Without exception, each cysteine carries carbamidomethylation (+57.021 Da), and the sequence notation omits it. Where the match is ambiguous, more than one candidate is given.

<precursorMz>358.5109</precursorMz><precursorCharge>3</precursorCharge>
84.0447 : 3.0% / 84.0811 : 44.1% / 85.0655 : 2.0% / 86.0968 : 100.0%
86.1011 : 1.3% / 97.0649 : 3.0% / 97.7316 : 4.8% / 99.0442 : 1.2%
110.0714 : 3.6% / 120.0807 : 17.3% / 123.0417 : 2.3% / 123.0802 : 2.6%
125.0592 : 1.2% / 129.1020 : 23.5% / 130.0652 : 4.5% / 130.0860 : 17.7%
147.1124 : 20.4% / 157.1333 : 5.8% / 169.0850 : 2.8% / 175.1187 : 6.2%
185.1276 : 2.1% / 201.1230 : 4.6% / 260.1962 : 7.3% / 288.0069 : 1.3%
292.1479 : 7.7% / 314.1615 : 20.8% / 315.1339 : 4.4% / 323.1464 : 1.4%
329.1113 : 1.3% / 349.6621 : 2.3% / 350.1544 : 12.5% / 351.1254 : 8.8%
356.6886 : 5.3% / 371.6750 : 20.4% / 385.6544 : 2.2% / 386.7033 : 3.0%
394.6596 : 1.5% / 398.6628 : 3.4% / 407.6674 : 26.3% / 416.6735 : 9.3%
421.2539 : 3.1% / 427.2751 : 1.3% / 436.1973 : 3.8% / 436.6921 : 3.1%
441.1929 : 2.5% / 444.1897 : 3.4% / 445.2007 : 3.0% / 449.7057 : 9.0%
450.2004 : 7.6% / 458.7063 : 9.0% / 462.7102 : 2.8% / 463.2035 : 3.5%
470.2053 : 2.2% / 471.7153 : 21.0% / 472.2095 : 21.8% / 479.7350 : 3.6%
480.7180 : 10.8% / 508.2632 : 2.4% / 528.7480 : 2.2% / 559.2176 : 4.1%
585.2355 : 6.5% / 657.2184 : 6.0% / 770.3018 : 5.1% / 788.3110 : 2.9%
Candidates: {"LAIFTDDIK plus a calcium ion in place of two protons (+37.947 Da), site not determined": "probable"}
Source protein: Syntaxin-1B (Stx1b, P61264); Location: 173-181; Organism: Mus musculus; Precursor neutral mass: 1072.511 Da
Ion assignments: 147.1124 y1, 260.1962 y2, 445.2007 y7++, 480.7180 y8++, 185.1276 b2, 129.1020 y1-H2O, 130.0860 y1-NH3, 436.1973 y7-H2O++, 436.6921 y7-NH3++, 471.7153 y8-H2O++, 472.2095 y8-NH3++, 157.1333 a2, 84.0811 immonium K-NH3, 86.0968 immonium L/I, 120.0807 immonium F

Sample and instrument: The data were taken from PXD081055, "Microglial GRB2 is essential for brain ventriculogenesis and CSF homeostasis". Sampled organism(s): Mus musculus. Conditions of this sample: material: whole brain; genotype: wild type (Grb2 fl/fl control). The sample was digested using trypsin. Fragmentation by HCD; spectra measured on Q Exactive Plus.